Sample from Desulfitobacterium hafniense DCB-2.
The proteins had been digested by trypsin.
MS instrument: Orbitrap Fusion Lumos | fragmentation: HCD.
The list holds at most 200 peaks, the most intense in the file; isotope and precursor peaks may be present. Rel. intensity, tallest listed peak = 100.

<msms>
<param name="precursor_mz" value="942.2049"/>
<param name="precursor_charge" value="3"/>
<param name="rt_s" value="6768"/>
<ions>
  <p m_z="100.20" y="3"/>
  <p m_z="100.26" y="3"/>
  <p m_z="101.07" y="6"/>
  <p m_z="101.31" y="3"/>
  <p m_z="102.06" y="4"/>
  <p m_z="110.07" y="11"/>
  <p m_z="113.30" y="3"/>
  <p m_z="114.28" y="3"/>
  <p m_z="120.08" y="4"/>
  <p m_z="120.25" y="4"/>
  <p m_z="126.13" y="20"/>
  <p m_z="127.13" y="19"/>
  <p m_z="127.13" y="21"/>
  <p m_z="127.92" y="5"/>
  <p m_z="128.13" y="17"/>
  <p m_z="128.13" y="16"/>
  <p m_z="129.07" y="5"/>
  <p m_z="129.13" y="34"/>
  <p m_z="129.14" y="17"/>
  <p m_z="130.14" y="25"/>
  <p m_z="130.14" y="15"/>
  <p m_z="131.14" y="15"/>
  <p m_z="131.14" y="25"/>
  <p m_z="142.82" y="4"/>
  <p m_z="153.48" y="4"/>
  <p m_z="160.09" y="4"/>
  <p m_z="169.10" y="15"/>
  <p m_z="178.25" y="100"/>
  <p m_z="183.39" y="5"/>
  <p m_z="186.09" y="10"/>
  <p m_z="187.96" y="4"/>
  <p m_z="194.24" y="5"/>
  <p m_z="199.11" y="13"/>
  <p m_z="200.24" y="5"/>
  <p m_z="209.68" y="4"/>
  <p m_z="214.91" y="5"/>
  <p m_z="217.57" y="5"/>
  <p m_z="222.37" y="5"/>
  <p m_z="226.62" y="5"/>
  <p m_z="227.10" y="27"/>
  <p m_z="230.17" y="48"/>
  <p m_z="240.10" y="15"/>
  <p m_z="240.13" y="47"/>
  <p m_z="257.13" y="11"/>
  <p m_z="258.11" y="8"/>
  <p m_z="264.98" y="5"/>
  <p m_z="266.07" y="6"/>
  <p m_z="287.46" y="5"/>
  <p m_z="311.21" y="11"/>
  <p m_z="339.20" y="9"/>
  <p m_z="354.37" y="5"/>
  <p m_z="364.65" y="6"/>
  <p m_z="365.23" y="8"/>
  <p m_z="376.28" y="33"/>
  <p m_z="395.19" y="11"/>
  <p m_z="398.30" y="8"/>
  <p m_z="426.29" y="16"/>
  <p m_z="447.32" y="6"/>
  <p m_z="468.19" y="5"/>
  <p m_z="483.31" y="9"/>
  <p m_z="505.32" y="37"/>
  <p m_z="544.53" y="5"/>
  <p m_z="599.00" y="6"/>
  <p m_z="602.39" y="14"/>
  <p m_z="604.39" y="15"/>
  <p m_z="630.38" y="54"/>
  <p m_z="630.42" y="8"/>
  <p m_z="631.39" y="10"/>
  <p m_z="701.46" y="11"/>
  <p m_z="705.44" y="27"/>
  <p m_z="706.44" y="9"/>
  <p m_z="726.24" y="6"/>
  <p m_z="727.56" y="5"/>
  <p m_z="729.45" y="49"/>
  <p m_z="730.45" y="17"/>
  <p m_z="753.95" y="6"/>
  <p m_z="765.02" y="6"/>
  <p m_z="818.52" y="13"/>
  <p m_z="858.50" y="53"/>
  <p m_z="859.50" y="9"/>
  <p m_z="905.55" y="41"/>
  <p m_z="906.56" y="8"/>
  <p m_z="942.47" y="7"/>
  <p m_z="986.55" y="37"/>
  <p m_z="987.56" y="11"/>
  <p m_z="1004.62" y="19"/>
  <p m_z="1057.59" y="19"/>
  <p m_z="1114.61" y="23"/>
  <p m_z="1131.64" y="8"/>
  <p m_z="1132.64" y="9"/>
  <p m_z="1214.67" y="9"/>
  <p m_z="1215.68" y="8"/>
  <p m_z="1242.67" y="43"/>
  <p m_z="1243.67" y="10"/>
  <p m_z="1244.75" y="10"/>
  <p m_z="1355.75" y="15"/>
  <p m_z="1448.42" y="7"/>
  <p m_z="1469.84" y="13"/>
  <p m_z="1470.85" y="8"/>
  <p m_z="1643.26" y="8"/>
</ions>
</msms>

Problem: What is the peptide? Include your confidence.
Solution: [TMT6plex]-PVGFVEQAGQLPEPAAVSLTVEK[TMT6plex], firm, 99%

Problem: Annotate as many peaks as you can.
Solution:
376.28	y1
505.32	y2
604.39	y3
705.44	y4
818.52	y5
905.55	y6
1004.62	y7
1469.84	y12
426.29	b2
483.31	b3
630.38	b4
729.45	b5
858.50	b6
986.55	b7
1057.59	b8
1114.61	b9
1242.67	b10
1355.75	b11
398.30	a2
602.39	a4
701.46	a5
1214.67	a10
129.07	internal-AG
169.10	internal-PA
186.09	internal-GQ
199.11	internal-PE-28
227.10	internal-PE
240.10	internal-EQ-18
240.13	internal-PAA
257.13	internal-QAG
258.11	internal-EQ
339.20	internal-QLP
395.19	internal-PEPA
101.07	immonium Q
102.06	immonium E
120.08	immonium F
230.17	intact tag
126.13	reporter
127.13	reporter
127.13	reporter
128.13	reporter
128.13	reporter
129.13	reporter
129.14	reporter
130.14	reporter
130.14	reporter
131.14	reporter
131.14	reporter
631.39	b4 isotope
706.44	y4 isotope
730.45	b5 isotope
859.50	b6 isotope
906.56	y6 isotope
987.56	b7 isotope
1215.68	a10 isotope
1243.67	b10 isotope
1470.85	y12 isotope

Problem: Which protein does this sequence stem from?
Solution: Phenylalanine--tRNA ligase beta subunit (pheT, B8G0L9), residues 396 to 418.

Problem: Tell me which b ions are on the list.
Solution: b2, b3, b4, b5, b6, b7, b8, b9, b10 and b11.

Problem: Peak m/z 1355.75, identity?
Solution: That's b11 at m/z 1355.75, in other words the first 11 residues (PVGFVEQAGQL), charge 1+.

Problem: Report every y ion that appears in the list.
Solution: y1, y2, y3, y4, y5, y6, y7 and y12.